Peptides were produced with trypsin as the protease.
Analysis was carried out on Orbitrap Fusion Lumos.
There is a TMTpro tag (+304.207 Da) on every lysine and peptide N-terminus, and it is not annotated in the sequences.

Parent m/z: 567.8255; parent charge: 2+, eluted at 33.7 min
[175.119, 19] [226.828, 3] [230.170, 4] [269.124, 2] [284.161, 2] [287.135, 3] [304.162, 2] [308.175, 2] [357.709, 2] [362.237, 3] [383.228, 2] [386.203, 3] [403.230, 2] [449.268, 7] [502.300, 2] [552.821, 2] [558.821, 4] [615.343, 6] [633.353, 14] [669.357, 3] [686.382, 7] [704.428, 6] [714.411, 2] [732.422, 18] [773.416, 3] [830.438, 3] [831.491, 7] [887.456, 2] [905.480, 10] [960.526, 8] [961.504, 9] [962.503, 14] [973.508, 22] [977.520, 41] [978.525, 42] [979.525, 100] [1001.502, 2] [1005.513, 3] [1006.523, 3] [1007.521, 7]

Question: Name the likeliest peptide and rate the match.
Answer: GSPSVVER
Confidence: 99%

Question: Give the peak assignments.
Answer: y1 (175.119), y2 (304.162), y3 (403.230), y4 (502.300), y6 (686.382), y7 (773.416), b1 (362.237), b2 (449.268), b4 (633.353), b5 (732.422), b6 (831.491), b7 (960.526), y2-NH3 (287.135), y3-NH3 (386.203), y6-NH3 (669.357), b4-H2O (615.343), b5-H2O (714.411), a5 (704.428), precursor-H2O 2+ (558.821), internal-PSV (284.161), internal-PSVV (383.228)

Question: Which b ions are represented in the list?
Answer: b1, b2, b4, b5, b6 and b7.